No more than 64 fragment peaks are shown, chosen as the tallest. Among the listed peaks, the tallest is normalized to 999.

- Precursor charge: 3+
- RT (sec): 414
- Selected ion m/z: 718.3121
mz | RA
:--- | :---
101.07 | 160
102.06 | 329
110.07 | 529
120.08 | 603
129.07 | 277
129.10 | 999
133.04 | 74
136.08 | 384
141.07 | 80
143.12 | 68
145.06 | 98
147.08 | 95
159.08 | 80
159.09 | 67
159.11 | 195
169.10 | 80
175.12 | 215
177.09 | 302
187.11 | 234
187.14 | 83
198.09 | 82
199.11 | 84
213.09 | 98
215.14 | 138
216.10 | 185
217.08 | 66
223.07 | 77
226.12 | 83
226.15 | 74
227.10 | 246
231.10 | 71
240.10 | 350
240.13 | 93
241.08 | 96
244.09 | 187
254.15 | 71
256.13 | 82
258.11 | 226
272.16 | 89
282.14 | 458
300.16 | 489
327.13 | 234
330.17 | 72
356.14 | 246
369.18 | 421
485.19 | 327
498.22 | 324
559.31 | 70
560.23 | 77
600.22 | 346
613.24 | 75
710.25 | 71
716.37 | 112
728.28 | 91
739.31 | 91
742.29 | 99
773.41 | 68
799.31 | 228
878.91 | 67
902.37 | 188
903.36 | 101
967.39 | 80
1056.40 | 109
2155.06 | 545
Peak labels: imm Q at 101.07 | a(1) at 102.06 | imm F at 120.08 | y(2)-H2O at 159.08 | y(2) at 177.09 | y(3)-H2O at 216.10 | b(2)-H2O at 240.10 | b(2)-NH3 at 241.08 | b(2) at 258.11 | internal-PEE at 356.14 | internal-PEEE at 485.19 | y(7)-H2O at 560.23 | internal-PEEED at 600.22 | b(5) at 613.24 | internal-PEEEDQ at 728.28 | b(6) at 742.29 | b(9) at 1056.40
Putative peptide: EQPEEEDQAVSVSFGGTEGSA (90%)
Modified residues: none | Formula: C88H133N23O40 | Explained intensity: 30% | Bond coverage: 5 of 20 | Measured neutral mass: 2151.914 Da | Order not shown by the fragments: E1-Q2, P3-E5, D7-A9, V10-G19, S20-A21

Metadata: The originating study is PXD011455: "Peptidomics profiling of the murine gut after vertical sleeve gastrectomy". In terms of species, the sample is from Mus musculus. Peptides analyzed as is, no protease digest. Run on Q Exactive.